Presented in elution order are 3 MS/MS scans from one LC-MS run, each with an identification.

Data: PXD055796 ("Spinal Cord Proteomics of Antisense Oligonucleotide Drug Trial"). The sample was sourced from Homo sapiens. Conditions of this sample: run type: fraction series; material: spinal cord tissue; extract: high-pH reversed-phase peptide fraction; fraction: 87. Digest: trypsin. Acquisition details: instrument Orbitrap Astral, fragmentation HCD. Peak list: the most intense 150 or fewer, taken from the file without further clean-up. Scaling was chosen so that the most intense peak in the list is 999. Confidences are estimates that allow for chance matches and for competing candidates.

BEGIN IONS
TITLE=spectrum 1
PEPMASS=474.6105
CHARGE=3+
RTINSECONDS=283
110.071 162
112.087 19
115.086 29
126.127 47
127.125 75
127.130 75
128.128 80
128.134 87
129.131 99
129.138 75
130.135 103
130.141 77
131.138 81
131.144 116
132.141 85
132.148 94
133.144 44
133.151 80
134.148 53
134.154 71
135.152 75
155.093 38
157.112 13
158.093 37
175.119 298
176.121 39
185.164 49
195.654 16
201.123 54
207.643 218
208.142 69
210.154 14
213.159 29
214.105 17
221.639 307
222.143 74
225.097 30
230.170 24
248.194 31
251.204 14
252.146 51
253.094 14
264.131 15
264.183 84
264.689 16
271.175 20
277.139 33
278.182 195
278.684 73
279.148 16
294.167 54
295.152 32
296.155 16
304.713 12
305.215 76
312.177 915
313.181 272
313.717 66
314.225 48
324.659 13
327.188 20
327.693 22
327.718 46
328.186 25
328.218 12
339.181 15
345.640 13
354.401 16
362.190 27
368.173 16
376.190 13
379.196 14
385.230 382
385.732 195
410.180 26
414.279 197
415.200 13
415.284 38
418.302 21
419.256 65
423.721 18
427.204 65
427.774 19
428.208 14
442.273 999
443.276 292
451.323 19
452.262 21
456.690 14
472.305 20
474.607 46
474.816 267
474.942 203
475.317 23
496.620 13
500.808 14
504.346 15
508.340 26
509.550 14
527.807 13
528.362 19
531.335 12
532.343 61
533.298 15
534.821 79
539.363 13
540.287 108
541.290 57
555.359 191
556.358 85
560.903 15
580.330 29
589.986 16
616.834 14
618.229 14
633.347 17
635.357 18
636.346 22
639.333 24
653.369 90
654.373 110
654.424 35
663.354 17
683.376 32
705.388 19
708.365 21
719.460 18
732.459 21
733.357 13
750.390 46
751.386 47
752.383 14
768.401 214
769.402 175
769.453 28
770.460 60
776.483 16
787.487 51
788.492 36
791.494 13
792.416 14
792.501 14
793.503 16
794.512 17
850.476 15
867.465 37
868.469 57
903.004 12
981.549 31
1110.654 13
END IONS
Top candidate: (+304.21)-HLVDLLDHR - confident, 99%
Modifications: a TMTpro tag on the N-terminus
Taxon: Homo sapiens
Labelled peaks: y1 175.119 | y2 312.177 | y3 427.204 | y3++ 214.105 | y4 540.287 | y5 653.369 | y5++ 327.188 | y6 768.401 | y7 867.465 | b1 442.273 | b1++ 221.639 | b2 555.359 | b2++ 278.182 | b3 654.424 | b3++ 327.718 | b4 769.453 | b4++ 385.230 | b7 1110.654 | y1-NH3 158.093 | y2-H2O 294.167 | y2-NH3 295.152 | y3-NH3 410.180 | y5-H2O 635.357 | y5-NH3 636.346 | y6-H2O 750.390 | y6-NH3++ 376.190 | a1 414.279 | precursor+++ 474.607 | int(LV-CO) 185.164 | int(LV) 213.159 | int(DH-CO) 225.097 | int(DH) 253.094 | int(LVD) 328.186 | Imm-H 110.071 | Imm-R-NH3 112.087 | tag ion 305.215 | tag reporter 126.127 | tag reporter 127.125 | tag reporter 127.130 | tag reporter 128.128 | tag reporter 128.134 | tag reporter 129.131 | tag reporter 129.138 | tag reporter 130.135 | tag reporter 130.141 | tag reporter 131.138 | tag reporter 131.144 | tag reporter 132.141 | tag reporter 132.148 | tag reporter 133.144 | tag reporter 133.151 | tag reporter 134.148 | tag reporter 134.154 | tag reporter 135.152 | y1 isotope 176.121 | b1++ isotope 222.143 | b2++ isotope 278.684 | y2 isotope 313.181 | b3++ isotope 328.218 | b4++ isotope 385.732 | a1 isotope 415.284 | y3 isotope 428.208 | b1 isotope 443.276 | y4 isotope 541.290 | b2 isotope 556.358 | y6 isotope 769.402

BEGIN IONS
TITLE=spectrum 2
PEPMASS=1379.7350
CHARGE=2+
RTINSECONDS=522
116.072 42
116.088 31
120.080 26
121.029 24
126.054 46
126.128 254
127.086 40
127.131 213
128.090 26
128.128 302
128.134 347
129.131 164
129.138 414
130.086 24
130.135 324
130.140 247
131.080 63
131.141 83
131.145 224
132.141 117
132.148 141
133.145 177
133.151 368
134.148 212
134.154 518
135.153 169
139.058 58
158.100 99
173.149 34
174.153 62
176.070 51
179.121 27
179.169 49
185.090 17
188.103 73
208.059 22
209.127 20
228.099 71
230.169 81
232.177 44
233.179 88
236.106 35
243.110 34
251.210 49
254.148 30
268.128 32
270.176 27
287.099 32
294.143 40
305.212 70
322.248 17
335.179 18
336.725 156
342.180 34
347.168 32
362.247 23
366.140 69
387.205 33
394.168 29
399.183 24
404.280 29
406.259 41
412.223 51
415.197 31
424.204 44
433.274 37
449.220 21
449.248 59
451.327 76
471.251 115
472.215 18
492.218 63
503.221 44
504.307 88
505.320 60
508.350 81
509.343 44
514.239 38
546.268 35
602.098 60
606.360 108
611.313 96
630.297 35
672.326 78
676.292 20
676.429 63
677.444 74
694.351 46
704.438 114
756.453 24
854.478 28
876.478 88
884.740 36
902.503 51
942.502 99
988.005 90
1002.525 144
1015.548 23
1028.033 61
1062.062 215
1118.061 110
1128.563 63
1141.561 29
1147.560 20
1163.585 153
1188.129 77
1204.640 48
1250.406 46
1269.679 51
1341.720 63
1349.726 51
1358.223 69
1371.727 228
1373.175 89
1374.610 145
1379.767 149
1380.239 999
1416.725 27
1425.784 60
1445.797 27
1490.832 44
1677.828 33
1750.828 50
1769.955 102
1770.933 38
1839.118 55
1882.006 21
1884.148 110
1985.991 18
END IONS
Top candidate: (+304.21)-QATVGDINTERPGMLDFTGK(+304.21) - confident, 98%
Modifications: a TMTpro tag on the N-terminus and a TMTpro tag on K20
Taxon: Homo sapiens
Labelled peaks: y1 451.327 | y2 508.350 | y4 756.453 | y9 1269.679 | y10 1425.784 | y16++ 1028.033 | y19++ 1163.585 | b1 433.274 | b2 504.307 | b4 704.438 | b6 876.478 | b9 1204.640 | b16-NH3 1985.991 | a4 676.429 | Imm-F 120.080 | tag ion 305.212 | tag reporter 126.128 | tag reporter 127.131 | tag reporter 128.128 | tag reporter 128.134 | tag reporter 129.131 | tag reporter 129.138 | tag reporter 130.135 | tag reporter 130.140 | tag reporter 131.141 | tag reporter 131.145 | tag reporter 132.141 | tag reporter 132.148 | tag reporter 133.145 | tag reporter 133.151 | tag reporter 134.148 | tag reporter 134.154 | tag reporter 135.153

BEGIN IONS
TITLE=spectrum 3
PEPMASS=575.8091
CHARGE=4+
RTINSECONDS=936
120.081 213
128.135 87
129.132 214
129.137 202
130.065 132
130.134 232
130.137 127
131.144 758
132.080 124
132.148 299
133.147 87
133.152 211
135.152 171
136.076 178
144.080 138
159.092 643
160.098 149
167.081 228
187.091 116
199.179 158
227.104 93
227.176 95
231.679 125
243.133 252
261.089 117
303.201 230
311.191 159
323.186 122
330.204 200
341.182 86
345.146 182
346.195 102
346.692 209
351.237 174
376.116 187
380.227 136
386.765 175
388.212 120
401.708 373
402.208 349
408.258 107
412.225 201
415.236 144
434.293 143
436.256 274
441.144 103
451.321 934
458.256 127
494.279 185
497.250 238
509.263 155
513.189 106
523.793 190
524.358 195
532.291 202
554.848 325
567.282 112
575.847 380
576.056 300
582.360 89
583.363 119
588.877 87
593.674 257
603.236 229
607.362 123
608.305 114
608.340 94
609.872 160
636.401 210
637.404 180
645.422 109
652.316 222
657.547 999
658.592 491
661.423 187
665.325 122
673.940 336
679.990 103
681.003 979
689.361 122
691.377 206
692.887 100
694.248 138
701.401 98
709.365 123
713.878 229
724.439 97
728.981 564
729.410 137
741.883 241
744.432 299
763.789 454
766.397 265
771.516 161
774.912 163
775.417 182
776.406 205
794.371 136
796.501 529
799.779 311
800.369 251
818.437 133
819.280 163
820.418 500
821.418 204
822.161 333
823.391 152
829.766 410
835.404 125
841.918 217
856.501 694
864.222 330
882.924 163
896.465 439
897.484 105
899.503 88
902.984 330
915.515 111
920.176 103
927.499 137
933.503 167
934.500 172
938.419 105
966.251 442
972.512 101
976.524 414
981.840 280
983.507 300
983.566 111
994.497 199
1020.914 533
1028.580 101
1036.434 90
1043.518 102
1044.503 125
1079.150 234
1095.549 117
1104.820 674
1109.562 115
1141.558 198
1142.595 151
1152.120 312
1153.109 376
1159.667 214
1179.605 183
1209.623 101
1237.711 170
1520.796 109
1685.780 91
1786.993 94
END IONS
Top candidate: (+304.21)-MGPTELLIEMEDWK(+304.21) - fairly confident, 90%
Modifications: a TMTpro tag on the N-terminus and a TMTpro tag on K14
Taxon: Homo sapiens
Labelled peaks: y1 451.321 | y6 1141.558 | b1 436.256 | b4 691.377 | b5 820.418 | b6 933.503 | b8 1159.667 | y1-NH3 434.293 | y5-H2O 994.497 | b7-H2O 1028.580 | a1 408.258 | Imm-W 159.092 | tag reporter 128.135 | tag reporter 129.132 | tag reporter 129.137 | tag reporter 130.134 | tag reporter 130.137 | tag reporter 131.144 | tag reporter 132.148 | tag reporter 133.147 | tag reporter 133.152 | tag reporter 135.152 | b5 isotope 821.418 | b6 isotope 934.500